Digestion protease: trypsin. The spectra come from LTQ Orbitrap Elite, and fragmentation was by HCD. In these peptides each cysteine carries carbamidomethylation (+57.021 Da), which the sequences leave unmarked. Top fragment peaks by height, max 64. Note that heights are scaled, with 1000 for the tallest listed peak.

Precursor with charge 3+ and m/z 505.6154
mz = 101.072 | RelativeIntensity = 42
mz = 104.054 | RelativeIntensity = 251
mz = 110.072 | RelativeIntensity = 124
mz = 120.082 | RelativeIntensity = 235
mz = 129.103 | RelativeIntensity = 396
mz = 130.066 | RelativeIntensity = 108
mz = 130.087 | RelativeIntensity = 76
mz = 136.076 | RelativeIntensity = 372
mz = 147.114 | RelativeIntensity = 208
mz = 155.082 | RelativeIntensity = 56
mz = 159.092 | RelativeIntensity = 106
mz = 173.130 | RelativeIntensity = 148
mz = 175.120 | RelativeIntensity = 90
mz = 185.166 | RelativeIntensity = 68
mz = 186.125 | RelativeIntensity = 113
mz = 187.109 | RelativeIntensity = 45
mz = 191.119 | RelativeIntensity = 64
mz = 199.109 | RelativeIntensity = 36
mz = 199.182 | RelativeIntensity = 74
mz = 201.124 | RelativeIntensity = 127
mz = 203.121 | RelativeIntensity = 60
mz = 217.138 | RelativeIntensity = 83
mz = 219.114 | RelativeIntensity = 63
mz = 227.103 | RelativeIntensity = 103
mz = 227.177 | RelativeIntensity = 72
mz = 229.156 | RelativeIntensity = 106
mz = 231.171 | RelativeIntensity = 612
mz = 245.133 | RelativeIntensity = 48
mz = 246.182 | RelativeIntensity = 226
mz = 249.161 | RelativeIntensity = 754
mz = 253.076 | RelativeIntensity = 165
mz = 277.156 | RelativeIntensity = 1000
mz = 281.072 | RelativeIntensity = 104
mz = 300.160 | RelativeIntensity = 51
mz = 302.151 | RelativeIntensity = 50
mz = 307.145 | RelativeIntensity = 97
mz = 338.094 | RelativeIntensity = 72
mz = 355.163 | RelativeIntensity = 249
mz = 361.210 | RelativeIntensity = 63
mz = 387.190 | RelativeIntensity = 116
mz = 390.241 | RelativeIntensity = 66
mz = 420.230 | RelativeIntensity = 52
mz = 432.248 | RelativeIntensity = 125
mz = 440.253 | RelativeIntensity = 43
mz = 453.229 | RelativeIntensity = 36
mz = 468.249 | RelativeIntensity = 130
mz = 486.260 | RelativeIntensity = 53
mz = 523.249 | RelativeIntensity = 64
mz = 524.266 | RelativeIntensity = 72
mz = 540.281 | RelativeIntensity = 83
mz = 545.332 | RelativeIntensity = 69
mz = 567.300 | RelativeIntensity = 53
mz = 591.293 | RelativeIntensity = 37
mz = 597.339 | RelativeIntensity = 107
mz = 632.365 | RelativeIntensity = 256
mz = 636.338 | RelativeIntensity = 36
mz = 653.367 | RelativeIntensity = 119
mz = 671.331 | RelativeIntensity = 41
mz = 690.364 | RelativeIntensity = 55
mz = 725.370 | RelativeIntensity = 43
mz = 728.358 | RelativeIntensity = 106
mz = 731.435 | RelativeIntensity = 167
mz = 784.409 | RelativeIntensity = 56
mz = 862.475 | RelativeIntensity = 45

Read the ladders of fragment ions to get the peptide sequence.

A neutral mass of 1513.824 Da follows from the precursor at m/z 505.6154 with charge 3+.

The y series is read from the C-terminus and starts from water plus a proton (19.018):
y1 147.114: +128.096 = K
y2 246.182: +99.068 = V
y3 361.210: +115.028 = D
y4 432.248: +71.038 = A
y5 545.332: +113.084 = L/I
y6 632.365: +87.033 = S
y7 731.435: +99.070 = V
y8 862.475: +131.040 = M
Delta mass, final y ion to intact peptide (MH+): 652.36 = unidentified residues

b ions, from the N-terminus, starting at a proton (1.007):
b2 186.125: +185.118 = possibly G + K
b? 540.281: +354.156 = unidentified residues
b? 653.367: +113.086 = L/I
b? 784.409: +131.042 = M

Putting the steps together: {185.118}{354.156}LMVSLADVK. This is not a full sequence. Read L as L or I.

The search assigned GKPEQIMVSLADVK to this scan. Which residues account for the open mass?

The gap of 185.118 is GK, calculated 185.116.
The gap of 354.156 is PEQ, calculated 354.154.
Whole peptide: calculated 1513.817 Da, measured 1513.824.

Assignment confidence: 0.99
What each peak is: imm(Q) 101.072, imm(M) 104.054, y1-18 129.103, y1-17 130.087, y1 147.114, b2 186.125, y2-17 229.156, y2 246.182, int LAD 300.160, int PEQ 355.163, y3 361.210, int SLAD 387.190, y4 432.248, int PEQI 468.249, b5-17 523.249, b5 540.281, y5 545.332, y6 632.365, b6-17 636.338, b6 653.367, y7 731.435, b7 784.409, y8 862.475